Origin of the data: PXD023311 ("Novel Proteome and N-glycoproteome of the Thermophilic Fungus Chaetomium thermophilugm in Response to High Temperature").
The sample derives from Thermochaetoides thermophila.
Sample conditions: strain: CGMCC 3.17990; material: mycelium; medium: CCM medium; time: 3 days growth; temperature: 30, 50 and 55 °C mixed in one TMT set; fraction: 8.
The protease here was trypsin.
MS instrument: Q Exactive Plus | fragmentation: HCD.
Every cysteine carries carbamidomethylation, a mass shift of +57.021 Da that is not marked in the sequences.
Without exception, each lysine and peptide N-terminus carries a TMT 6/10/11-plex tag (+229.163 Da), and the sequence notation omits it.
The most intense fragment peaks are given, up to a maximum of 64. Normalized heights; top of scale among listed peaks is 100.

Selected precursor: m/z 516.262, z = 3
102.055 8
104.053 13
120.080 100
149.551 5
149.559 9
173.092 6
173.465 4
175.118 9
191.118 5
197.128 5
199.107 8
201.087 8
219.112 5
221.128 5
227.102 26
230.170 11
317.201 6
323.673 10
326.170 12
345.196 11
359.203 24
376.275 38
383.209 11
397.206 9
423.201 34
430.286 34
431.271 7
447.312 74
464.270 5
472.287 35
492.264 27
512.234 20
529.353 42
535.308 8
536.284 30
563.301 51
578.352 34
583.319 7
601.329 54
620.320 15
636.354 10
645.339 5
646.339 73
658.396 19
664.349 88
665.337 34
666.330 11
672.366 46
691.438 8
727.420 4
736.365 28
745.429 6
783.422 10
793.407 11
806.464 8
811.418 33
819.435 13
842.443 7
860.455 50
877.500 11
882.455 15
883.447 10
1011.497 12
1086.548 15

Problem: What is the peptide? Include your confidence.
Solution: DFATFAEITM(ox)R, 99%

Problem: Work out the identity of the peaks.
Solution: 102.055: imm E, 104.053: imm M, 120.080: imm F, 173.092: internal-AT, 175.118: y1, 191.118: internal-FA-CO, 201.087: internal-AE, 219.112: internal-FA, 230.170: tag ion, 317.201: a1, 345.196: b1, 359.203: y3-CH4SO, 423.201: y3, 464.270: a2, 472.287: y4-CH4SO, 492.264: b2, 535.308: a3, 536.284: y4, 563.301: b3, 601.329: y5-CH4SO, 636.354: a4, 646.339: b4-H2O, 664.349: b4, 672.366: y6-CH4SO, 736.365: y6, 783.422: a5, 793.407: b5-H2O, 811.418: b5, 819.435: y7-CH4SO, 882.455: b6, 1011.497: b7
Likely co-fragmented peptide: SLVESDPEVADIMAK (4+), giving 376.275: y1, 430.286: b2, 447.312: y2, 529.353: b3, 578.352: y3, 658.396: b4, 691.438: y4, 745.429: b5, 806.464: y5, 860.455: b6, 877.500: y6, 1086.548: b8